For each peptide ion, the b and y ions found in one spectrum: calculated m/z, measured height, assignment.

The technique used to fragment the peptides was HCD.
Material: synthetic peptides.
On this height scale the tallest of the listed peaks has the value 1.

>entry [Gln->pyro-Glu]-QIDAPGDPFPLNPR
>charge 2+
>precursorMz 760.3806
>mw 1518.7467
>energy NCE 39
peak_mz              RelativeIntensity    annotation
175.119              0.090                y(1)
225.123              0.160                b(2)
272.172              0.270                y(2)
340.150              0.310                b(3)
386.215              0.080                y(3)
411.187              0.040                b(4)
499.299              0.040                y(4)
555.291              0.010                y(10)²⁺
596.352              0.540                y(5)
743.420              0.080                y(6)
840.473              1.000                y(7)
955.500              0.030                y(8)
1012.521             0.060                y(9)
1109.574             0.110                y(10)

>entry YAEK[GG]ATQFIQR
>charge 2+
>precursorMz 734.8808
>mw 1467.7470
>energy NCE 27
peak_mz              RelativeIntensity    annotation
175.119              0.150                y(1)
235.108              0.190                b(2)
303.178              0.270                y(2)
364.150              0.100                b(3)
416.262              0.180                y(3)
553.309              0.260                y(8)²⁺
563.330              0.330                y(4)
606.288              0.250                b(4)
617.831              0.360                y(9)²⁺
653.349              0.240                y(10)²⁺
677.325              0.230                b(5)
691.389              0.260                y(5)
778.373              0.070                b(6)
792.436              0.710                y(6)
863.473              1.000                y(7)
906.432              0.090                b(7)
1053.500             0.070                b(8)
1105.611             0.230                y(8)
1166.584             0.090                b(9)
1234.654             0.150                y(9)
1294.643             0.040                b(10)
1305.691             0.010                y(10)

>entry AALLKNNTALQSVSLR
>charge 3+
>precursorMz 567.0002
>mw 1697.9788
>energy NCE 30
peak_mz              RelativeIntensity    annotation
143.081              0.200                b(2)
175.119              0.100                y(1)
237.655              0.010                y(4)²⁺
256.166              0.370                b(3)
288.203              0.060                y(2)
345.201              0.040                y(6)²⁺
369.250              0.060                b(4)
375.235              0.310                y(3)
401.743              0.030                y(7)²⁺
413.743              0.020                b(8)²⁺
449.261              0.020                b(9)²⁺
474.303              0.240                y(4)
505.803              0.010                b(10)²⁺
561.336              1.000                y(5)
611.388              0.060                b(6)
613.349              0.010                b(12)²⁺
665.875              0.340                y(12)²⁺
689.394              0.850                y(6)
722.418              0.230                y(13)²⁺
725.430              0.020                b(7)
778.960              0.090                y(14)²⁺
802.478              0.500                y(7)
826.478              0.050                b(8)
873.515              0.180                y(8)
897.515              0.170                b(9)
974.563              0.110                y(9)
1010.599             0.050                b(10)
1088.606             0.180                y(10)

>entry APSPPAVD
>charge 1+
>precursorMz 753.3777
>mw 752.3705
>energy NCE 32
peak_mz              RelativeIntensity    annotation
169.097              0.060                b(2)
353.182              0.110                b(4)
401.203              0.130                y(4)
498.256              1.000                y(5)
521.272              0.070                b(6)
585.288              0.040                y(6)
620.340              0.110                b(7)
682.341              0.030                y(7)

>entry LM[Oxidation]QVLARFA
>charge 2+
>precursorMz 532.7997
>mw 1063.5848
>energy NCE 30
peak_mz              RelativeIntensity    annotation
237.123              0.030                y(2)
261.127              0.300                b(2)
289.176              0.020                y(5)²⁺
389.185              0.190                b(3)
393.224              0.090                y(3)
414.742              0.040                b(7)²⁺
464.262              0.200                y(4)
476.258              0.150                y(8)²⁺
488.254              0.080                b(4)
577.346              0.470                y(5)
676.414              0.350                y(6)
804.473              1.000                y(7)
828.476              0.020                b(7)
951.508              0.050                y(8)

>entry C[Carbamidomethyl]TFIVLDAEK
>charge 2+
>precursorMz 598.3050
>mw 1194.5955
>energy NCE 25
peak_mz              RelativeIntensity    annotation
147.113              0.060                y(1)
262.086              0.570                b(2)
276.155              0.040                y(2)
347.193              0.080                y(3)
409.154              0.340                b(3)
462.219              0.150                y(4)
467.766              0.030                y(8)²⁺
522.238              0.180                b(4)
575.304              0.510                y(5)
621.307              0.070                b(5)
674.372              1.000                y(6)
734.391              0.020                b(6)
787.456              0.570                y(7)
920.455              0.010                b(8)
934.524              0.990                y(8)
1035.572             0.110                y(9)

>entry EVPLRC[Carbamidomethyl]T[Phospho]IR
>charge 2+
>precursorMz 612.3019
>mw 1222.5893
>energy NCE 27
peak_mz              RelativeIntensity    annotation
175.119              0.200                y(1)
229.118              0.070                b(2)
288.203              0.520                y(2)
498.246              1.000                y(7)²⁺
547.781              0.100                y(8)²⁺
936.401              0.070                b(7)
995.486              0.220                y(7)
1049.485             0.040                b(8)

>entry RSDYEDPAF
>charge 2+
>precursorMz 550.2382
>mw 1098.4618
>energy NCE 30
peak_mz              RelativeIntensity    annotation
166.086              0.450                y(1)
237.123              0.040                y(2)
326.140              0.030                b(5)²⁺
334.176              0.170                y(3)
359.167              0.030                b(3)
383.654              0.050                b(6)²⁺
432.180              0.140                b(7)²⁺
449.203              0.020                y(4)
522.231              0.050                b(4)
651.273              0.120                b(5)
766.300              1.000                b(6)
863.353              0.040                b(7)
934.390              0.390                b(8)

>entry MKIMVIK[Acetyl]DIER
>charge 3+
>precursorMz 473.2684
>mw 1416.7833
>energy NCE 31
peak_mz              RelativeIntensity    annotation
175.119              0.180                y(1)
260.143              0.080                b(2)
304.162              0.150                y(2)
351.693              0.140                y(5)²⁺
373.227              0.120                b(3)
408.235              0.090                y(6)²⁺
417.246              0.400                y(3)
504.267              0.120                b(4)
532.273              1.000                y(4)
603.336              0.310                b(5)
643.879              0.060                y(10)²⁺
702.378              0.910                y(5)
716.420              0.130                b(6)
815.462              0.210                y(6)
914.531              0.070                y(7)
1001.552             0.020                b(8)
1045.571             0.080                y(8)